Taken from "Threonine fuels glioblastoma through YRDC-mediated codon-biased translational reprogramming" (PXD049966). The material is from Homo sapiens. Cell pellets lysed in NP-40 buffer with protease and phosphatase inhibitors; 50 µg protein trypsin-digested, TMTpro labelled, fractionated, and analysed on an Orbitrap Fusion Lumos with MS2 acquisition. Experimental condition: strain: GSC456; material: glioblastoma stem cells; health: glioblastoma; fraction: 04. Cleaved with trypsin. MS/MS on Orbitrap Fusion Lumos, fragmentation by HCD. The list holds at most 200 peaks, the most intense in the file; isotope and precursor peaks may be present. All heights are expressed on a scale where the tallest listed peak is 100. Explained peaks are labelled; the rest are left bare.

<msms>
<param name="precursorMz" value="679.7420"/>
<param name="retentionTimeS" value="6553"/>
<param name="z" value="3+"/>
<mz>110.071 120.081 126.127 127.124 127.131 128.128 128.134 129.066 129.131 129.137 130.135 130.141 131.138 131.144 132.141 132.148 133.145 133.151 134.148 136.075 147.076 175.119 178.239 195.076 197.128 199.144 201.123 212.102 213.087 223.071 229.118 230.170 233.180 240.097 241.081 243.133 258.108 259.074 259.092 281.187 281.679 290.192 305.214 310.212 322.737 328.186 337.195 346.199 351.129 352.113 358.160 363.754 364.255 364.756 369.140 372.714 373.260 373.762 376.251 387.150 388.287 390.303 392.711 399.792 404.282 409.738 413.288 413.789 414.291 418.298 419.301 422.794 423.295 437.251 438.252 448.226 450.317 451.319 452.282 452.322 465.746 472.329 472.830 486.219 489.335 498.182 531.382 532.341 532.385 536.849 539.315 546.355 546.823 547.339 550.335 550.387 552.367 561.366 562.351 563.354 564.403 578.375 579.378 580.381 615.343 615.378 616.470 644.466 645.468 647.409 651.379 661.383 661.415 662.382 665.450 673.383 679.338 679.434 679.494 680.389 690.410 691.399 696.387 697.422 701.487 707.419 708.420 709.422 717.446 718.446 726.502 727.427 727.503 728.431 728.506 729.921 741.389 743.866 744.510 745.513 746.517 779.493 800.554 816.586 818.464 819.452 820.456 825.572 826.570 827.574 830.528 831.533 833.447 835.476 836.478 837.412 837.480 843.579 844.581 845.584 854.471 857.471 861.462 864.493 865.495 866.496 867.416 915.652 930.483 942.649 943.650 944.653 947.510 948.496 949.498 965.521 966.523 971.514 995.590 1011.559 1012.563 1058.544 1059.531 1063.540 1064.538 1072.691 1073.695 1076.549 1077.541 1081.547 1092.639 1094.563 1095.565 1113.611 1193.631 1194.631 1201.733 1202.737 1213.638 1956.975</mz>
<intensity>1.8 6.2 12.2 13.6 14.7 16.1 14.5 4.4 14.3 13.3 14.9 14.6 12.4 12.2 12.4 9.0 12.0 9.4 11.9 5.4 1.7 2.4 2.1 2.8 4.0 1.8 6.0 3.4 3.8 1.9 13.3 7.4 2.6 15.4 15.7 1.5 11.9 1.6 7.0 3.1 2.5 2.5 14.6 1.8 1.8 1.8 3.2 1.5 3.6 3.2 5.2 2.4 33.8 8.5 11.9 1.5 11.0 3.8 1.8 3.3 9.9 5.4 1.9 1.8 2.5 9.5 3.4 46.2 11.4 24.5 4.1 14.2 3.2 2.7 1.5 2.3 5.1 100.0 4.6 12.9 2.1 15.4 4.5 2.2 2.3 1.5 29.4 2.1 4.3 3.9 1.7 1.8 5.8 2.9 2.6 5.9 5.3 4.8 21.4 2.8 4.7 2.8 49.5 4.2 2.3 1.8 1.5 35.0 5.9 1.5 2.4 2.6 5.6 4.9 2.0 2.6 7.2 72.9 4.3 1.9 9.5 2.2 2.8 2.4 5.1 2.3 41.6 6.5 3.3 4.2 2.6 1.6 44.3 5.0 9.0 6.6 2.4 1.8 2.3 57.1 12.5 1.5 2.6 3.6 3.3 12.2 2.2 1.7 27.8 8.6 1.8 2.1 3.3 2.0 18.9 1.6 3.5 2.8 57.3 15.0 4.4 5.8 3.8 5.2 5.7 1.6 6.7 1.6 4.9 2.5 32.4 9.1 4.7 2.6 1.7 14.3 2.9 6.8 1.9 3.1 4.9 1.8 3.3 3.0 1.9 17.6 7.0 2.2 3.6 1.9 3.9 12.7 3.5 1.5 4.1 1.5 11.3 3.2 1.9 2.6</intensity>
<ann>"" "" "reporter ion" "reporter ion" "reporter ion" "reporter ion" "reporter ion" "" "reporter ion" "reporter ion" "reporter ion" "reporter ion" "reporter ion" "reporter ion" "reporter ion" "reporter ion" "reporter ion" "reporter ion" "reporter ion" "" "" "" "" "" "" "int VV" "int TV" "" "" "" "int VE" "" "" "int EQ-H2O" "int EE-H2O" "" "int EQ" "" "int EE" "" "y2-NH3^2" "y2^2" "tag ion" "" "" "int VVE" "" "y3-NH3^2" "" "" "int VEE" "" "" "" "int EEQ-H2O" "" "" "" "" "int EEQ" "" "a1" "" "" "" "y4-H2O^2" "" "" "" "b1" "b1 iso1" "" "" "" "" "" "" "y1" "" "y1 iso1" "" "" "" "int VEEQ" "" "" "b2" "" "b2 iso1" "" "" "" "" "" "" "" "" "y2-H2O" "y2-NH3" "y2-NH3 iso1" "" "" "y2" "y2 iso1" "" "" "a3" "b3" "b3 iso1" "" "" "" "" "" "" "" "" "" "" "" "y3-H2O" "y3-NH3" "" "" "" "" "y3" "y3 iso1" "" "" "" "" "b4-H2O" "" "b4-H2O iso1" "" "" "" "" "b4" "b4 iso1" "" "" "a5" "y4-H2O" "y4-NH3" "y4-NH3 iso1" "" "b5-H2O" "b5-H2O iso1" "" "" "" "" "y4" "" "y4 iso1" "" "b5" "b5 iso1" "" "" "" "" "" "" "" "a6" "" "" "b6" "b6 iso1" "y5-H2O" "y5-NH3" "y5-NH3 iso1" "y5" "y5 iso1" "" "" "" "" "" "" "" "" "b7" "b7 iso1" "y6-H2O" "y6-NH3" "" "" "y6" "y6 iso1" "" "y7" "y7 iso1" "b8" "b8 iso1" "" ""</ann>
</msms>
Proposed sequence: (+304.21)-IIITVVEEQEQK(+304.21)
Certainty: very strong, 99%
Mass error: +1.3 ppm | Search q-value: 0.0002 | Taxon: Homo sapiens
Probable second peptide in the scan: (+304.21)-FYLENLEQM(+15.99)VK(+304.21) (3+), giving y2 550.387, b2 615.343, y3 697.422, b3 728.431, b4 857.471, b5 971.514, b7 1213.638